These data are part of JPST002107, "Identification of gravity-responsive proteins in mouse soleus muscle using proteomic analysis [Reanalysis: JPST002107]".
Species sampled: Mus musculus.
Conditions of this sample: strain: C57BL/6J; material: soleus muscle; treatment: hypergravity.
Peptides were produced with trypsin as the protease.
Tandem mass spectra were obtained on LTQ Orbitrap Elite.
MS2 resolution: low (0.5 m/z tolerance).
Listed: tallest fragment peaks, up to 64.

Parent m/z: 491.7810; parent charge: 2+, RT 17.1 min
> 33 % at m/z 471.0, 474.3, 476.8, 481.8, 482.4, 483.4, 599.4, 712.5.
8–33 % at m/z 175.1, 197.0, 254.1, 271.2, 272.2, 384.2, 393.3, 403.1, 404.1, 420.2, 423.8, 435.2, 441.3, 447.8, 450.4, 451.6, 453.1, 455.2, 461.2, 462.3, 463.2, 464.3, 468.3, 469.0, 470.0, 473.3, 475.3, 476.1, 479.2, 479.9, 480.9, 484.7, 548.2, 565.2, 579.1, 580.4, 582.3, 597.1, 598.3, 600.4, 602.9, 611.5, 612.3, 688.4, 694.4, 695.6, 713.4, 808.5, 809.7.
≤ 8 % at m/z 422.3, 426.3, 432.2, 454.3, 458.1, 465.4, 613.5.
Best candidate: [+57.0215]-GRIPVNNR
Conf.: 0.75
Annotation: 175.1 (y1), 254.1 (b2-NH3), 271.2 (b2), 384.2 (b3), 403.1 (y3), 404.1 (y3 isotope), 482.4 (precursor-H2O^2), 580.4 (b5), 582.3 (y5-NH3), 599.4 (y5), 600.4 (y5 isotope), 694.4 (b6), 712.5 (y6), 713.4 (y6 isotope), 808.5 (b7)